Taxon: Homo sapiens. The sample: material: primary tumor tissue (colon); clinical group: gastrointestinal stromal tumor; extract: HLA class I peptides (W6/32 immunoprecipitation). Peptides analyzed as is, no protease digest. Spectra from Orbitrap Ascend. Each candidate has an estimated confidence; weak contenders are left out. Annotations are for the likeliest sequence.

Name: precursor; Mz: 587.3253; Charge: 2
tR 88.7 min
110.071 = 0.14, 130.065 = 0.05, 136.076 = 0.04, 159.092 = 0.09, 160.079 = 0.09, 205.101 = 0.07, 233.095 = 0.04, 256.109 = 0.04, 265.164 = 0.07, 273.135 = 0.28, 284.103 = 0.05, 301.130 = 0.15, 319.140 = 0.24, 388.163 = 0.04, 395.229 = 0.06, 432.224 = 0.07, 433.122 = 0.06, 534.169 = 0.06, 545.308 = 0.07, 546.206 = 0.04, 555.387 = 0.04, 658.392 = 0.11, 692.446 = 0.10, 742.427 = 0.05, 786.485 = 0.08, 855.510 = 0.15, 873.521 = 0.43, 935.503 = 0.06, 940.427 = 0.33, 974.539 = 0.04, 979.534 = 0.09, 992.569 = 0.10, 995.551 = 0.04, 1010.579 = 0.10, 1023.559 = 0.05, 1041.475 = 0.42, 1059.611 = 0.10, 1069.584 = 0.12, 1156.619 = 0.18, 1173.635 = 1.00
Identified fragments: 110.071 = imm(H) | 136.076 = imm(Y) | 159.092 = imm(W) | 273.135 = a(2) | 284.103 = b(2)-NH3 | 301.130 = b(2) | 319.140 = y(2) | 388.163 = b(3) | 432.224 = y(3) | 545.308 = y(4) | 658.392 = y(5) | 742.427 = b(6) | 786.485 = y(6) | 855.510 = b(7) | 873.521 = y(7) | 992.569 = b(8) | 1173.635 = p
Candidate peptides:
1) NWSKILLHY, near certain, 99%
Monoisotopic mass: 1172.6342 Da | Explained intensity: 58% | Protein match: Telomeric repeat-binding factor 1 (TERF1, P54274) | Location: 402-410 | Neutral mass: 1172.636 Da | Order not fixed by the main ion series: N1-W2